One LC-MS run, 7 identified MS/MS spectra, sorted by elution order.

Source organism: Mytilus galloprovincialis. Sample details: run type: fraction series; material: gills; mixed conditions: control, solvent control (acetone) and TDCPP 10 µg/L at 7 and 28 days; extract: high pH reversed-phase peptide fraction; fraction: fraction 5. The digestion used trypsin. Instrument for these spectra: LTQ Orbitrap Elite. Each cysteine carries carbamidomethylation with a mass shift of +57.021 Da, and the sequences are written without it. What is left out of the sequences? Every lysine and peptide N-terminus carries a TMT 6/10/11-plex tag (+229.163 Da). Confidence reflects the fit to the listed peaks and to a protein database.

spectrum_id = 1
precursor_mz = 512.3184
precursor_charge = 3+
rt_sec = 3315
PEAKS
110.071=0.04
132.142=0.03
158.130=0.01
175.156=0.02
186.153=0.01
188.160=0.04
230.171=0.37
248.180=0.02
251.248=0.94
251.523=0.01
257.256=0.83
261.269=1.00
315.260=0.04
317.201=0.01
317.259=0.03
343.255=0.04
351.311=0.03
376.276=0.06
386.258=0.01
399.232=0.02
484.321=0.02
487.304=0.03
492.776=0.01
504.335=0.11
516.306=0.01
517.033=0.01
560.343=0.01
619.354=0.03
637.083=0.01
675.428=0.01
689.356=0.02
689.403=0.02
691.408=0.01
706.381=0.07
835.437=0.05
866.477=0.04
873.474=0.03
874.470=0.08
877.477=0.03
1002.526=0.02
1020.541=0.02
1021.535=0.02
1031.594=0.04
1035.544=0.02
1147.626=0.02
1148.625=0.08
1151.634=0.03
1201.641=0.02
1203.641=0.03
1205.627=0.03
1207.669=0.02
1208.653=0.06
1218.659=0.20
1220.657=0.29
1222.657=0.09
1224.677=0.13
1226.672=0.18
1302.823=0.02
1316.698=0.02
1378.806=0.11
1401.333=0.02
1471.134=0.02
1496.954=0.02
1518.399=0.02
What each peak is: 230.171 -> cleaved tag; 504.335 -> y_2; 706.381 -> y_4; 376.276 -> y_1; 835.437 -> y_5; 315.260 -> a_1; 343.255 -> b_1; 1031.594 -> b_5; 619.354 -> y_3; 487.304 -> y_2-NH3; 689.356 -> y_4-NH3; 516.306 -> b_5^2
Potential peptides: {"LKESDQK": "90%"}
Calculated monoisotopic mass: 1533.9335 Da
Error: -0.1 ppm
Bond coverage: 6 of 6
Species: Mytilus galloprovincialis
Observed mass: 1533.933 Da
Residues whose order the peaks leave open: none

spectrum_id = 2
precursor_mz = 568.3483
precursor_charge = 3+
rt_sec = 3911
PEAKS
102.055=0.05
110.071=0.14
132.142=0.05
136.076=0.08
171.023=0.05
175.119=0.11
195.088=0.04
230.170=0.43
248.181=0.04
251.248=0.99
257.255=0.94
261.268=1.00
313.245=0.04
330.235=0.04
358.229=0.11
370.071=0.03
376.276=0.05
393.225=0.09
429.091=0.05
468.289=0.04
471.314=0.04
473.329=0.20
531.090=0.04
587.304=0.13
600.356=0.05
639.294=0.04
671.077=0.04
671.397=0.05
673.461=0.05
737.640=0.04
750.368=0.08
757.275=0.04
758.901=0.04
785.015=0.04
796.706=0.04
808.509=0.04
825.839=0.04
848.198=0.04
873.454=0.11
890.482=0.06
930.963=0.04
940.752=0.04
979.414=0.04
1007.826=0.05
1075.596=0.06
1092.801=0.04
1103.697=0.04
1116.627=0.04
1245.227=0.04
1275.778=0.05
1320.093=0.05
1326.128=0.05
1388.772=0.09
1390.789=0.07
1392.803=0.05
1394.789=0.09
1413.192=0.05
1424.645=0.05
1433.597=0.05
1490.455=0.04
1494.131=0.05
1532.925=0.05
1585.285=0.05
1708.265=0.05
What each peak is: 230.170 -> cleaved tag; 473.329 -> y_2; 873.454 -> b_6; 358.229 -> b_1; 671.397 -> b_4; 376.276 -> y_1; 102.055 -> imm(E); 600.356 -> b_3; 330.235 -> a_1; 471.314 -> b_2
Potential peptides: {"QLEASDKPK": "90%"}
Calculated monoisotopic mass: 1702.0234 Da
Error: -0.2 ppm
Bond coverage: 7 of 8
Species: Mytilus galloprovincialis
Observed mass: 1702.023 Da
Residues whose order the peaks leave open: S5-D6

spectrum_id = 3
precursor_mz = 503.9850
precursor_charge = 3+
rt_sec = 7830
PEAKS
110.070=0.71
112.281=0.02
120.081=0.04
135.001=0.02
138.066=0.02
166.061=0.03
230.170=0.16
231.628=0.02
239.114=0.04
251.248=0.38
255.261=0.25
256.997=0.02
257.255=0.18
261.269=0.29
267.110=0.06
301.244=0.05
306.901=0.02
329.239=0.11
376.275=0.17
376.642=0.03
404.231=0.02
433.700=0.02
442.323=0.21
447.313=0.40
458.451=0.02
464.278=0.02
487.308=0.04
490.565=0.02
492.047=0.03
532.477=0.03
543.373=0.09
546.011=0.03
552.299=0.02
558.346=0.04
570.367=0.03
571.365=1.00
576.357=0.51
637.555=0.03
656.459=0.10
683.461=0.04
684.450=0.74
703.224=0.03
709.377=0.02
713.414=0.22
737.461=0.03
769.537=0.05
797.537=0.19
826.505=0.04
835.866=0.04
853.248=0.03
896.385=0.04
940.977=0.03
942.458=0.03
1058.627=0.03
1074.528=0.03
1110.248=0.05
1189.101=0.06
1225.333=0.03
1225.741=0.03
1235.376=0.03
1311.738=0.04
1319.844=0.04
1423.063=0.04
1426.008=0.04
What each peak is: 571.365 -> b_3; 684.450 -> b_4; 110.070 -> imm(H); 576.357 -> y_3; 447.313 -> y_2; 713.414 -> y_4; 442.323 -> b_2; 797.537 -> b_5; 376.275 -> y_1; 230.170 -> cleaved tag; 329.239 -> b_1; 656.459 -> a_4; 543.373 -> a_3; 267.110 -> internal HE; 769.537 -> a_5; 301.244 -> a_1; 239.114 -> internal HE-CO; 558.346 -> y_3-H2O; 826.505 -> y_5
Potential peptides: {"VLELIHEAK": "99%"}
Calculated monoisotopic mass: 1508.9332 Da
Error: -0.0 ppm
Bond coverage: 8 of 8
Species: Mytilus galloprovincialis
Observed mass: 1508.933 Da
Residues whose order the peaks leave open: none

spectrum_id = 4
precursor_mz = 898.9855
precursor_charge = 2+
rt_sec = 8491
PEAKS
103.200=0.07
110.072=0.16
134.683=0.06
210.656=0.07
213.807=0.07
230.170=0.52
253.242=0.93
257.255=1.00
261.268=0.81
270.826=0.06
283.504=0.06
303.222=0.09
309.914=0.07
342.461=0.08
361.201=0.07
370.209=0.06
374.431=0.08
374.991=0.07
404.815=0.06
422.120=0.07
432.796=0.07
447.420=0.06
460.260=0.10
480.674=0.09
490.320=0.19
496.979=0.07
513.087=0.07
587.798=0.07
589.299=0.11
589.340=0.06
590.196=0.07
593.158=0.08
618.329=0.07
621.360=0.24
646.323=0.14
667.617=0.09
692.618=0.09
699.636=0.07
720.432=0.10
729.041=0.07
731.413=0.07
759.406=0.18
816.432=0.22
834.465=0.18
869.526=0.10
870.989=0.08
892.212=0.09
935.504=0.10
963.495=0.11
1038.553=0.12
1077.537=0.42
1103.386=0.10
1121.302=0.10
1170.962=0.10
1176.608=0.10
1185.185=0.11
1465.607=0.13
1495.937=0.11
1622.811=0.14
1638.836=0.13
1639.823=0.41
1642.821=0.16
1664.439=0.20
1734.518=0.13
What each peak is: 230.170 -> cleaved tag; 1077.537 -> b_8; 621.360 -> y_4; 816.432 -> b_6; 490.320 -> y_3; 759.406 -> b_5; 834.465 -> y_6; 646.323 -> b_4; 1038.553 -> y_8; 963.495 -> b_7; 589.299 -> b_3; 1176.608 -> b_9; 935.504 -> a_7; 460.260 -> b_2; 720.432 -> y_5; 303.222 -> a_1; 618.329 -> a_4; 731.413 -> a_5
Potential peptides: {"TEEGLGFNVMGGK": "99%"}
Calculated monoisotopic mass: 1795.9544 Da
Error: +1.1 ppm
Bond coverage: 9 of 12
Species: Mytilus galloprovincialis
Observed mass: 1795.956 Da
Residues whose order the peaks leave open: T1-E2, G11-K13

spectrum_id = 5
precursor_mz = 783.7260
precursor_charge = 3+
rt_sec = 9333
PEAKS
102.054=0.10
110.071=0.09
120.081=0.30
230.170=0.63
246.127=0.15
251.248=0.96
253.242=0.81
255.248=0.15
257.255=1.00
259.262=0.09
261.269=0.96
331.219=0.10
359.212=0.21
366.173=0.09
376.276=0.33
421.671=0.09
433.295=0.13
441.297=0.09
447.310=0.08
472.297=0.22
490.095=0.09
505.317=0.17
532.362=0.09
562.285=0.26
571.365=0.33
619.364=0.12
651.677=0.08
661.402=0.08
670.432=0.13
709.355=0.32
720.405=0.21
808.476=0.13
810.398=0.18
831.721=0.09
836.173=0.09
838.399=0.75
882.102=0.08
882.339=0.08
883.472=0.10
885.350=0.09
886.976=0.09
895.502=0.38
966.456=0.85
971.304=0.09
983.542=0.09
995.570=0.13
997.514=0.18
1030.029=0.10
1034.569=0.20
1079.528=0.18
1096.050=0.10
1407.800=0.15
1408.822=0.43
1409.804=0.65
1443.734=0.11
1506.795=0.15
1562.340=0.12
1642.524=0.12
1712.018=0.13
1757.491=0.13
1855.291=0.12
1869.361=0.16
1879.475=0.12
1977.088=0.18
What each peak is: 966.456 -> b_6; 838.399 -> b_5; 230.170 -> cleaved tag; 376.276 -> y_1; 709.355 -> b_4; 120.081 -> imm(F); 562.285 -> b_3; 720.405 -> y_4; 1079.528 -> b_7; 997.514 -> y_6; 810.398 -> a_5; 505.317 -> y_2; 619.364 -> y_3; 883.472 -> y_5; 102.054 -> imm(E)
Potential peptides: {"MNSFEQLCINYTNEK": "99%"}
Calculated monoisotopic mass: 2348.1546 Da
Error: +0.6 ppm
Bond coverage: 11 of 14
Species: Mytilus galloprovincialis
Observed mass: 2348.156 Da
Residues whose order the peaks leave open: M1-S3, C8-I9

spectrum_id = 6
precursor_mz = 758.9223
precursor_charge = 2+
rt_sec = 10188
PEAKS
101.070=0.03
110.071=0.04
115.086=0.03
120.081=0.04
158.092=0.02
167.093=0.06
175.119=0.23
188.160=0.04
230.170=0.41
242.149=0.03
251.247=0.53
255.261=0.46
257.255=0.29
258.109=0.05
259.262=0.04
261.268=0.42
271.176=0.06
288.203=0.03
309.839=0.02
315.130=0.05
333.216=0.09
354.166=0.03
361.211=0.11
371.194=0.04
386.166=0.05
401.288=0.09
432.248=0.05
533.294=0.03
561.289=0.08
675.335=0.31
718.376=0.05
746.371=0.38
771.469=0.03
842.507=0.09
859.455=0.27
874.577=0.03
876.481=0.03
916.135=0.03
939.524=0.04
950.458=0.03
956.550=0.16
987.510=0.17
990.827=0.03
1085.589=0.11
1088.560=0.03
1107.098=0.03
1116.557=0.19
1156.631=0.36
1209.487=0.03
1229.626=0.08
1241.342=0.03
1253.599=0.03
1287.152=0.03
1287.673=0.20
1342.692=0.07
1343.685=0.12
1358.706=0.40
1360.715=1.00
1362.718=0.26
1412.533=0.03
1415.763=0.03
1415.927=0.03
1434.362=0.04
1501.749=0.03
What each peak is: 230.170 -> cleaved tag; 746.371 -> b_5; 1156.631 -> y_10; 675.335 -> b_4; 859.455 -> b_6; 175.119 -> y_1; 1116.557 -> b_8; 987.510 -> b_7; 956.550 -> y_8; 1085.589 -> y_9; 361.211 -> b_1; 842.507 -> y_7; 401.288 -> y_3; 333.216 -> a_1; 561.289 -> b_3; 1229.626 -> b_9; 271.176 -> y_2-NH3; 386.166 -> internal AENA; 432.248 -> b_2; 718.376 -> a_5; 315.130 -> internal AEN; 939.524 -> y_8-NH3; 371.194 -> internal LQE; 771.469 -> y_6; 288.203 -> y_2; 1088.560 -> a_8; 101.070 -> imm(Q); 533.294 -> a_3; 158.092 -> y_1-NH3
Potential peptides: {"MAENALQELLR": "99%"}
Calculated monoisotopic mass: 1515.8282 Da
Error: +1.2 ppm
Bond coverage: 10 of 10
Observed mass: 1515.830 Da
Residues whose order the peaks leave open: none

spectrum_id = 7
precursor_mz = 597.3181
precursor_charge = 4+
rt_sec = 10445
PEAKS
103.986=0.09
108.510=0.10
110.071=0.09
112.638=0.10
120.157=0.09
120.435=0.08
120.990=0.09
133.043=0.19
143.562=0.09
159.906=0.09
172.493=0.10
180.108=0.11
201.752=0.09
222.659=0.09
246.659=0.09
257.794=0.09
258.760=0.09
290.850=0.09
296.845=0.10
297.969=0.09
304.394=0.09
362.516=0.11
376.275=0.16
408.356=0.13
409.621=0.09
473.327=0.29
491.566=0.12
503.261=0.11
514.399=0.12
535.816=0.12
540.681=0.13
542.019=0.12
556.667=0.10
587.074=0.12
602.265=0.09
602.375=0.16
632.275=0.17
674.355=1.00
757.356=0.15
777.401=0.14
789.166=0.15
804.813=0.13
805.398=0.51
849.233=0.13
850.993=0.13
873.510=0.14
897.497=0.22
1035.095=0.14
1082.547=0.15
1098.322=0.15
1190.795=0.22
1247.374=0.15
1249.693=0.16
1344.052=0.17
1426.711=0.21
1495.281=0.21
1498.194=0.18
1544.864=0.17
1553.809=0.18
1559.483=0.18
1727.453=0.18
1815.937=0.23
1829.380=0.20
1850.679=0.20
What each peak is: 674.355 -> b_4; 805.398 -> b_5; 473.327 -> y_2; 897.497 -> y_6; 133.043 -> imm(C(cam)); 376.275 -> y_1; 602.375 -> y_3; 777.401 -> a_5; 110.071 -> imm(H)
Potential peptides: {"TIDDMICQAIVASHEPK": "90%"}
Calculated monoisotopic mass: 2385.2438 Da
Error: -0.2 ppm
Bond coverage: 6 of 16
Species: Mytilus galloprovincialis
Observed mass: 2385.243 Da
Residues whose order the peaks leave open: T1-D4, I6-V11, A12-H14